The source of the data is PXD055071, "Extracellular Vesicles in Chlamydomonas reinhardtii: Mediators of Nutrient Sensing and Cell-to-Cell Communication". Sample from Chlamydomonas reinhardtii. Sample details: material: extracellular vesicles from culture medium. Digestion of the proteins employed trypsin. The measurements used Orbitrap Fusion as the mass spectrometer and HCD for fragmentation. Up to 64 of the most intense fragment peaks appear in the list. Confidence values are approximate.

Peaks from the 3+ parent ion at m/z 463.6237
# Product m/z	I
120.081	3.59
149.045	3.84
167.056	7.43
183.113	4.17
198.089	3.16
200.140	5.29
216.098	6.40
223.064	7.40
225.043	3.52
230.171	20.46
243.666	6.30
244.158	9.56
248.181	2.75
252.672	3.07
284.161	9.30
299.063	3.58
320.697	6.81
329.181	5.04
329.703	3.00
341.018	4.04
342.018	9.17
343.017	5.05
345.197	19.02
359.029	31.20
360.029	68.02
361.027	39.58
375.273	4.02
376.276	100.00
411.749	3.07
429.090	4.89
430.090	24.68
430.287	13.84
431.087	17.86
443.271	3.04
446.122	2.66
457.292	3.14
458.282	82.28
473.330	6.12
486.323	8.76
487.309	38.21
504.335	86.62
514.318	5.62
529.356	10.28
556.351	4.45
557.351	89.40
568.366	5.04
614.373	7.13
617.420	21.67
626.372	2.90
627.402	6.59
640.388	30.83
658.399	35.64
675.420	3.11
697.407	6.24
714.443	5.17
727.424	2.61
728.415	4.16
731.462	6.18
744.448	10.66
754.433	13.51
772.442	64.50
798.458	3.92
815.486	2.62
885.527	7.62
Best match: (+229.16)-DLVTNLQK(+229.16) (0.99)
Mods: a TMT 6/10/11-plex tag on the N-terminus and a TMT 6/10/11-plex tag on K8 | Molecular formula: C56[13C]8H111N13[15N]2O18 | Calculated monoisotopic mass: 1387.8441 Da | Explained intensity: 68% | Backbone bonds with an ion: 7 of 7 | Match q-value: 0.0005
Annotation: 198.089 (TN-H2O internal) | 216.098 (TN internal) | 230.171 (tag ion) | 244.158 (y2-NH3(2+)) | 252.672 (y2(2+)) | 329.181 (TNL internal) | 345.197 (b1) | 376.276 (y1) | 430.287 (a2) | 457.292 (y6-H2O(2+)) | 458.282 (b2) | 486.323 (y2-H2O) | 487.309 (y2-NH3) | 504.335 (y2) | 514.318 (y7-NH3(2+)) | 529.356 (a3) | 557.351 (b3) | 617.420 (y3) | 640.388 (b4-H2O) | 658.399 (b4) | 714.443 (y4-NH3) | 731.462 (y4) | 744.448 (a5) | 754.433 (b5-H2O) | 772.442 (b5) | 815.486 (y5-NH3) | 885.527 (b6)